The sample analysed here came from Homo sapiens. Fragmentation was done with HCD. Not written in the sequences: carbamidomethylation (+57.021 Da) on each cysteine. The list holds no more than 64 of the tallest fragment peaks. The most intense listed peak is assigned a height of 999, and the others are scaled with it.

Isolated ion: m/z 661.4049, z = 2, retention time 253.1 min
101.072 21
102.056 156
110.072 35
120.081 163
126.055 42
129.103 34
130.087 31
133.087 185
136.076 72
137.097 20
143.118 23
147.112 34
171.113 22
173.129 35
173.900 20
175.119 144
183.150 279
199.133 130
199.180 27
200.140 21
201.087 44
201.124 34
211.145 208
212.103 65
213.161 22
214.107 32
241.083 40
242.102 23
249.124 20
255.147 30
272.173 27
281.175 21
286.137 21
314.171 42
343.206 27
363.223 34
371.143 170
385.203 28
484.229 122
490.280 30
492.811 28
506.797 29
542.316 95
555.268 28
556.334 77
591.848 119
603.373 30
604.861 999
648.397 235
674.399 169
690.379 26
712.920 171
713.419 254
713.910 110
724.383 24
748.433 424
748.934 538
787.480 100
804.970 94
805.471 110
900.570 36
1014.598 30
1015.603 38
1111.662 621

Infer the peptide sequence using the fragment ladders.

The precursor has m/z 661.4049 and charge 2+, which gives a neutral mass of 1320.795 Da.

y ladder as read from the C-terminus, with water plus a proton (19.018) as the base:
y1 175.119: +156.101 = R
y2 272.173: +97.054 = P
y3 343.206: +71.033 = A
y4 490.280: +147.074 = F
y5 603.373: +113.093 = L/I
y6 674.399: +71.026 = A
y7 787.480: +113.081 = L/I
y8 900.570: +113.090 = L/I
y9 1014.598: +114.028 = N
y10 1111.662: +97.064 = P
End of the y ladder to MH+: 210.14 = a gap (could be L/I + P, in either order)

b series, read from the N-terminus, beginning at a proton (1.007):
b2 211.145: +210.138 = a gap (could be L/I + P, in either order)
b 648.397: +437.252 = unidentified residues

The steps fix <210.138>PNLLALFAPR, where a mass stands for residues that they leave open. I and L are not distinguished.

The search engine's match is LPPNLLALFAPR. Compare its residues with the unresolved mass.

The gap of 210.138 is LP, calculated 210.137.
Total: 1320.792 Da calculated, 1320.795 Da from the precursor.

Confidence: 99%
Peak assignments: F immonium at 120.081, y1 at 175.119, a2 at 183.150, b2 at 211.145, internal-PN at 212.103, y2-17 at 255.147, y2 at 272.173, y3 at 343.206, y4 at 490.280, y10(2+) at 556.334, y5 at 603.373, y11(2+) at 604.861, b6 at 648.397, y6 at 674.399, y7 at 787.480, y8 at 900.570, y9 at 1014.598, y9 M+1 at 1015.603, y10 at 1111.662